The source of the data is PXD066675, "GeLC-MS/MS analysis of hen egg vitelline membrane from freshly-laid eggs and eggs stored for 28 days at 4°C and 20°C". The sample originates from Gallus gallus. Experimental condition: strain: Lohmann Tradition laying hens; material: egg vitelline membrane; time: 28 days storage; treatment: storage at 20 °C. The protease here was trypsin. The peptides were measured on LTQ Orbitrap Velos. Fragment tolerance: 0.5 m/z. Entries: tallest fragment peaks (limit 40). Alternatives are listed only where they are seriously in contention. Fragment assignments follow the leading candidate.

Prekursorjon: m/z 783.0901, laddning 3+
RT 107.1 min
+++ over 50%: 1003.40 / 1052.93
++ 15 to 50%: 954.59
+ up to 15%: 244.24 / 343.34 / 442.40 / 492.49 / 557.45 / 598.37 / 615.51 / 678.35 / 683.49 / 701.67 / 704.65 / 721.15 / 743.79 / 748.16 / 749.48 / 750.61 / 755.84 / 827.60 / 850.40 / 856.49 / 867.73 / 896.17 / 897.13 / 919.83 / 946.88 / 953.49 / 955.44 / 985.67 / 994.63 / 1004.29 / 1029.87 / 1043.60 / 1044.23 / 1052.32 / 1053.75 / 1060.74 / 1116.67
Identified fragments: 244.24 y2 | 343.34 y3 | 557.45 y5 | 704.65 y6 | 953.49 b9 | 1116.67 b10 | 615.51 b11(2+) | 701.67 b13(2+) | 896.17 b16(2+) | 1052.93 b19(2+) | 985.67 y9-H2O | 1003.40 b18(2+) or y9
Rank 1: GIPKDVTELYLDGNQFTLVPK (prob. 0.90)
Monoisotopic mass: 2346.2471 Da | Intensity explained: 56% | Cleavages seen: 8 of 20 | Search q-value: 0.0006 | Precursor neutral mass: 2346.248 Da | Residues the ladder does not order: G1-L9, D12-G13, N14-Q15, T17-L18, P20-K21